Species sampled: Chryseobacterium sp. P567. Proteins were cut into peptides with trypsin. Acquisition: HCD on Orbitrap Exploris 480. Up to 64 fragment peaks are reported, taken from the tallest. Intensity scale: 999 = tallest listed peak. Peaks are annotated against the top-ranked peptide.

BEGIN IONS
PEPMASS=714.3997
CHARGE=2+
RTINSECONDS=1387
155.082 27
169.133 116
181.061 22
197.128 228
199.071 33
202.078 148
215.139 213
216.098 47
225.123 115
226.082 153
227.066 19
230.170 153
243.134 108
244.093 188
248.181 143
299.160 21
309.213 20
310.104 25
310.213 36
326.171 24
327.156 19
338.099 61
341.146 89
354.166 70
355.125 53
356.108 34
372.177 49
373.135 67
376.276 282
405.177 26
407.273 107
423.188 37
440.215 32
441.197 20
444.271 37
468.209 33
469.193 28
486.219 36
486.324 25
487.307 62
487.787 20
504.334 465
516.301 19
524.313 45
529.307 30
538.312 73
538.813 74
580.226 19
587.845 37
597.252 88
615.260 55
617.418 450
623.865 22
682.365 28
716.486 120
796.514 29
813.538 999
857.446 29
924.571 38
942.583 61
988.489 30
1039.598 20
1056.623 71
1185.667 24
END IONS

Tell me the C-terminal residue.
K, lysine.

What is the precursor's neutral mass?
1426.785 Da, calculated as (m/z − 1.00728) × 2.

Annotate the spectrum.
169.133: int. PV-CO; 197.128: int. PV; 215.139: a2+; 216.098: int. EN-CO; 225.123: b2-H2O+; 226.082: int. EN-H2O; 230.170: tag ion; 243.134: b2+; 244.093: int. EN; 310.213: int. PVI; 326.171: int. EPV; 341.146: int. NEP; 354.166: b3-H2O+; 355.125: int. ENE-H2O; 372.177: b3+; 373.135: int. ENE; 376.276: y1+; 407.273: y5++; 440.215: int. NEPV; 468.209: b4-H2O+; 469.193: b4-NH3+; 486.219: b4+; 486.324: y2-H2O+; 487.307: y2-NH3+; 504.334: y2+; 597.252: b5-H2O+; 615.260: b5+; 617.418: y3+; 716.486: y4+; 796.514: y5-NH3+; 813.538: y5+; 924.571: y6-H2O+; 942.583: y6+; 1039.598: y7-NH3+; 1056.623: y7+; 1185.667: y8+

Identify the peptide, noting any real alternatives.
* ELENEPVIQK[+229.1629] [0.99]

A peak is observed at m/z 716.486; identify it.
Assignment for m/z 716.486: y4+, i.e. the last 4 residues (VIQK), charge 1+.

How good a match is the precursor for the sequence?
That is an error of -1.5 ppm, since the calculated m/z is 714.4008.

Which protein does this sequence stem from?
DUF349 domain-containing protein (AOB46_18605, A0A0N0IUL1, Chryseobacterium indologenes), residues 234 to 243 (other genes whose proteins hold it: 2).